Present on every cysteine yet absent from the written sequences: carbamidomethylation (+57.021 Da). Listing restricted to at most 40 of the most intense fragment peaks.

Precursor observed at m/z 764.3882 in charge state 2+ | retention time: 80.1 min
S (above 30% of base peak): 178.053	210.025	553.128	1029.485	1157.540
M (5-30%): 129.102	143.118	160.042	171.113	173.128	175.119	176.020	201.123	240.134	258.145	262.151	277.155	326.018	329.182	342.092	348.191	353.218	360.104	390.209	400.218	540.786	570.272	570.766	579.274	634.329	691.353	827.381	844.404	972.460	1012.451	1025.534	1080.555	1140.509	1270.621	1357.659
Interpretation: AVSLQGQH[+15.9949]GPFQSR
Reliability: good, 90%
Monoisotopic mass: 1526.7590 Da
Error: +1.9 ppm
Intensity explained: 62%
Bond coverage: 11 of 13
Measured neutral mass: 1526.762 Da
Residues whose order the peaks leave open: A1-V2, P10-F11
Fragment matches: a2 = 143.118; b2 = 171.113; SL-CO internal = 173.128; y1 = 175.119; SL internal = 201.123; b3-H2O = 240.134; b3 = 258.145; y2 = 262.151; SLQ internal = 329.182; b4-H2O = 353.218; y3 = 390.209; y10-H2O(2+) = 570.272; y10-NH3(2+) = 570.766; y10(2+) = 579.274; y5 = 634.329; y6 = 691.353; y7-NH3 = 827.381; y7 = 844.404; y8 = 972.460; y9-NH3 = 1012.451; y9 = 1029.485; y10-NH3 = 1140.509; y10 = 1157.540; y11 = 1270.621; y12 = 1357.659

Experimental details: Taxonomy: Arabidopsis thaliana. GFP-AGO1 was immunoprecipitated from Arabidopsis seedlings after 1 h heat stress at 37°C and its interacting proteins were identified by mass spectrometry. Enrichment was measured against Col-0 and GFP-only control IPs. Conditions of this sample: material: seedlings, GFP immunoprecipitate. The proteins underwent trypsin digestion. What were the spectra measured on? Q Exactive Plus.